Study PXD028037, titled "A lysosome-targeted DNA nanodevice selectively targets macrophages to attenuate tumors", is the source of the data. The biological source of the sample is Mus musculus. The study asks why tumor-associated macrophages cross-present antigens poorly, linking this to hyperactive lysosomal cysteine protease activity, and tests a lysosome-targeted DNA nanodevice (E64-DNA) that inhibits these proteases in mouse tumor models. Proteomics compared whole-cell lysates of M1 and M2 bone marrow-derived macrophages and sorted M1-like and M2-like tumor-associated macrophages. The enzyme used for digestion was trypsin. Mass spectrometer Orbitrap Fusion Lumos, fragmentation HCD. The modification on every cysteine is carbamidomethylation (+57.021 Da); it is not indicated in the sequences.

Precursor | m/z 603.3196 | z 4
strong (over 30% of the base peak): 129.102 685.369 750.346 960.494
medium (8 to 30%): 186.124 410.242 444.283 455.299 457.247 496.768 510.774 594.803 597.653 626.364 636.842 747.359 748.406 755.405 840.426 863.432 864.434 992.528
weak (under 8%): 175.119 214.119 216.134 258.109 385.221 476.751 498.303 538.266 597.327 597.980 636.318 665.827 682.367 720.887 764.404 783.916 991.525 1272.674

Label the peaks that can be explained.
- 175.119: y1
- 216.134: SK internal
- 258.109: QE internal
- 385.221: b3
- 410.242: PPSK internal
- 457.247: y12³⁺
- 476.751: b8-H2O²⁺
- 498.303: b4
- 626.364: b5
- 636.842: y11²⁺
- 685.369: y12²⁺
- 720.887: y13²⁺
- 748.406: y6
- 755.405: b6
- 764.404: y14²⁺
- 863.432: y7
- 864.434: y7 M+1
- 960.494: y8
- 1272.674: y11

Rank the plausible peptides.
#1 KQQLQEQSAPPSKPDGQLQFR | near certain

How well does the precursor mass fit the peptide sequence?
Since the calculated m/z is 603.3173, the error works out to +3.8 ppm.

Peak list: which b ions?
b3, b4, b5 and b6.

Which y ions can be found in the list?
y1, y6, y7, y8, y11, y12, y13 and y14.